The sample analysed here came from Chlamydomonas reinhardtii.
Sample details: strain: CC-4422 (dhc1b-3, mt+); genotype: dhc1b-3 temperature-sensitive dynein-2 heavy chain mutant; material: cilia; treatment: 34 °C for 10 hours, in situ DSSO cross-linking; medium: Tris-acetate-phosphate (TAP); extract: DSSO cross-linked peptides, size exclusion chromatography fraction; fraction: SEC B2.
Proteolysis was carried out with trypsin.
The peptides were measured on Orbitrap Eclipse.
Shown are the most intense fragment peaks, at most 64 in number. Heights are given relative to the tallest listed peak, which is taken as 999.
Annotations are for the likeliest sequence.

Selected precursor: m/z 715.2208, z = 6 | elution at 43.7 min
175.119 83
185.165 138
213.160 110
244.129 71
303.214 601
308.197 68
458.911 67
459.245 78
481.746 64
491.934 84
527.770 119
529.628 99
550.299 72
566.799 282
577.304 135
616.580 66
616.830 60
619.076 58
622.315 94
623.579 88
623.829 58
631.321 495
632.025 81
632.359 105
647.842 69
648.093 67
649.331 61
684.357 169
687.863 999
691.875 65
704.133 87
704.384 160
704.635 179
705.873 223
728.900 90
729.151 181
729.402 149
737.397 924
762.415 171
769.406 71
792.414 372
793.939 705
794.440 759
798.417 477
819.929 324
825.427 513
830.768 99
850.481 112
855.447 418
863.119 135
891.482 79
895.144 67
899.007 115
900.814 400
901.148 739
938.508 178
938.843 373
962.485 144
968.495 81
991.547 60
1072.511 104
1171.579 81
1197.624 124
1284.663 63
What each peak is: [(175.119, "y_1+ +R"), (303.214, "y_2+ +K"), (825.427, "y_6+"), (962.485, "y_7+ +H"), (481.746, "y_7++"), (566.799, "y_9++ +GL"), (631.321, "y_10++ +E"), (687.863, "y_11++ +I"), (458.911, "y_11+++"), (737.397, "y_12++ +V"), (491.934, "y_12+++"), (793.939, "y_13++ +L"), (529.628, "y_13+++"), (850.481, "y_14++ +I"), (899.007, "y_15++ +P"), (632.025, "y_16+++ +P"), (459.245, "b_8++"), (527.770, "b_9++ +H"), (577.304, "b_10++ +V"), (649.331, "b_12++ +SG"), (705.873, "b_13++ +L"), (762.415, "b_14++ +I"), (819.929, "b_15++ +D"), (855.447, "b_16++ +A"), (968.495, "b_18++ +PE"), (769.406, "b_21+++ +KIE"), (798.417, "b_22+++ +S"), (830.768, "b_23+++ +P"), (863.119, "b_24+++ +P"), (900.814, "b_25+++ +I"), (938.508, "b_26+++ +L"), (622.315, "y_10-H2O++"), (185.165, "int. LV-CO"), (213.160, "int. LV"), (244.129, "int. DK"), (308.197, "int. PPI"), (684.357, "int. PEKIES"), (632.359, "y_16+++ M+1"), (794.440, "y_13++ M+1"), (901.148, "b_25+++ M+1"), (938.843, "b_26+++ M+1")]
Hits:
  SVDKPIYNHVSGLIDAPEKIESPPILVIEGLHPFYDKR: almost certain, 99%
Theoretical neutral mass: 4285.2787 Da; Precursor error: +0.6 ppm; Taxon: Chlamydomonas reinhardtii; Measured neutral mass: 4285.281 Da; Order not shown by the fragments: S1-N8, S11-G12, P17-E18, K19-E21, G30-L31, P33-D36